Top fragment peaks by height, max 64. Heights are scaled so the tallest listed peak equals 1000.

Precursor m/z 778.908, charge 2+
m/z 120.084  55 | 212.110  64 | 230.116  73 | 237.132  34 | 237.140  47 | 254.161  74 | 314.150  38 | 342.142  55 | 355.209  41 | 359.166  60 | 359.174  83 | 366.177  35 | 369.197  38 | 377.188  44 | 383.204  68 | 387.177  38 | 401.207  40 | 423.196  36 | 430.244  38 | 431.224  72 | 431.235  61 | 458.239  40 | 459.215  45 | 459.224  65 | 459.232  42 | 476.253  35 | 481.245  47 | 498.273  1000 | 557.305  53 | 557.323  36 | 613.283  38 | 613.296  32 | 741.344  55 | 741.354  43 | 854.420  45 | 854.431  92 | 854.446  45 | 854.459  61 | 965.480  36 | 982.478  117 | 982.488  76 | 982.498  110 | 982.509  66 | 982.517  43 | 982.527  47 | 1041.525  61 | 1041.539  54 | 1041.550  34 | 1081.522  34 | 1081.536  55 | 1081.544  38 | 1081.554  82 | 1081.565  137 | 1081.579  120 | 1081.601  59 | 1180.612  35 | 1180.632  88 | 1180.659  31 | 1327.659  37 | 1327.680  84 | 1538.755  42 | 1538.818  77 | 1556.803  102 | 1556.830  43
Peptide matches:
#1 QTFVVQLQDPREP, very strong, 99%
Chemical formula: C69H109N19O22; Calculated mass: 1555.7995 Da; Source protein: Cytokine receptor common subunit gamma (IL2RG, P31785); Organism: Homo sapiens
Ions assigned: 230.12 -> b2, 254.16 -> int. PR, 359.17 -> b3-H2O, 377.19 -> b3, 383.20 -> y3-H2O, 401.21 -> y3, 458.24 -> b4-H2O, 459.22 -> b4-NH3, 476.25 -> b4, 481.25 -> y4-NH3, 498.27 -> y4, 557.31 -> b5-H2O, 613.30 -> y5, 741.35 -> y6, 854.43 -> y7, 965.48 -> y8-NH3, 982.50 -> y8, 1041.54 -> b9-H2O, 1081.57 -> y9, 1180.63 -> y10, 1327.68 -> y11, 1556.80 -> precursor

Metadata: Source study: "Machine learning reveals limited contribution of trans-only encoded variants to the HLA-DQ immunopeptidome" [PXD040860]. Taxonomy: Homo sapiens. Experimental condition: run type: fraction series; strain: IHW09084; material: HLA-homozygous B lymphoblastoid cells; medium: RPMI with 15% fetal bovine serum and sodium pyruvate; extract: HLA-DQ-bound peptides (SPVL3 antibody affinity eluate); fraction: RP-HPLC fraction 21. Digestion enzyme: none used. Acquisition was done on TripleTOF 5600.